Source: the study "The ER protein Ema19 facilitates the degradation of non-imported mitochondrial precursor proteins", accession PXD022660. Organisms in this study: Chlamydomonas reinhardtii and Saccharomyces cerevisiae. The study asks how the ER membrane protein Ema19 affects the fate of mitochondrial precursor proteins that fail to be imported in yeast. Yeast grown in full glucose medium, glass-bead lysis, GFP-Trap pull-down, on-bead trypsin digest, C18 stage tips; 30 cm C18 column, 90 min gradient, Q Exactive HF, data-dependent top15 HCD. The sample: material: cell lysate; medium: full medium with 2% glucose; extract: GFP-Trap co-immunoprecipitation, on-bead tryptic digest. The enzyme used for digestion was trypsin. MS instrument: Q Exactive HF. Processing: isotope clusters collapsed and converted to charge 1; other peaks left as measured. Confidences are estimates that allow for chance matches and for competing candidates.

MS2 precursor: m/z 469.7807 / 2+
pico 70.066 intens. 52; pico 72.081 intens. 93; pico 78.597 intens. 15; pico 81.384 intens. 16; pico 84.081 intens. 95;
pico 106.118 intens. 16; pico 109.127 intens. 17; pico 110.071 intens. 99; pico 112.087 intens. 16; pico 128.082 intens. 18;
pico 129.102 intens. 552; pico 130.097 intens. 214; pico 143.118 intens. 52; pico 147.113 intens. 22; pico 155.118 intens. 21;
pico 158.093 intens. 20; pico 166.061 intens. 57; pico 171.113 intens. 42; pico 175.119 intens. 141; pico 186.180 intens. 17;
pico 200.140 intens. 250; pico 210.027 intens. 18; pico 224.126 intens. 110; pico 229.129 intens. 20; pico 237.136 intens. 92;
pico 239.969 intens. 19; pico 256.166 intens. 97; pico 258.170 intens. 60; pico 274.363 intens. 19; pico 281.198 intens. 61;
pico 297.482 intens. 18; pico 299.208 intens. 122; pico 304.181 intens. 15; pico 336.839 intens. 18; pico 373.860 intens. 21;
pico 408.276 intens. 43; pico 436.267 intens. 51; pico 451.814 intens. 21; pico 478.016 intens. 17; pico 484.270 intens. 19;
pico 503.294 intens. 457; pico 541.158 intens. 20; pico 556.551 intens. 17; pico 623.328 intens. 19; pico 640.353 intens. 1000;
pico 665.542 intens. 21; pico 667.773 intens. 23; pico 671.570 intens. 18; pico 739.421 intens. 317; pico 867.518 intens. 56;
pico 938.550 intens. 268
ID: AKVHGSLAR
ID confidence: confident
Not ruled out: -
Explained intensity: 65%
Bond coverage: 5 of 8
Protein match: Small ribosomal subunit protein eS30A (RPS30A, P0CX33)
Protein positions: 2-10
Matched peaks:
72.081 → imm. V
84.081 → imm. K-17
110.071 → imm. H
112.087 → imm. R-17
158.093 → y1-17
175.119 → y1
200.140 → b2
229.129 → y2-17
237.136 → VH internal
281.198 → b3-18
299.208 → b3
436.267 → b4
503.294 → y5
623.328 → y6-17
640.353 → y6
739.421 → y7
867.518 → y8
938.550 → precursor